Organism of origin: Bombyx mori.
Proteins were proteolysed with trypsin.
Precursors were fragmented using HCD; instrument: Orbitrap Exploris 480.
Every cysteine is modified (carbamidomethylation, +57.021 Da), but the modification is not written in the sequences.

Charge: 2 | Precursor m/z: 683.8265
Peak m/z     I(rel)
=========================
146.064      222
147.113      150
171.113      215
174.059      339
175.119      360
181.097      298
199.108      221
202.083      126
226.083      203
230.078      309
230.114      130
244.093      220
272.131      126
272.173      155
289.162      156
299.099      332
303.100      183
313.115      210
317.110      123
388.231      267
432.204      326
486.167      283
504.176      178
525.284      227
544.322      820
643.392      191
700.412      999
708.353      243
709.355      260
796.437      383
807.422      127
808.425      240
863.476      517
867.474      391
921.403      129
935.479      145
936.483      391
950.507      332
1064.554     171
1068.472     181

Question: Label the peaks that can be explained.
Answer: 146.064 (a1), 174.059 (b1), 175.119 (y1), 202.083 (int. NS), 226.083 (int. EN-H2O), 244.093 (int. EN), 289.162 (y2), 303.100 (b2), 388.231 (y3), 486.167 (b4-H2O), 504.176 (b4), 544.322 (y5), 643.392 (y6), 700.412 (y7), 863.476 (y8), 950.507 (y9), 1064.554 (y10)

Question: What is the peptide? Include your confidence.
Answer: [+42.0106]-MENSYGVGVVNR
Conf.: 99%
Probably co-isolated: NDSIQVYIPCR [z=2] - 230.078 (b2), 317.110 (b3), 432.204 (y3), 708.353 (y5), 807.422 (y6), 935.479 (y7)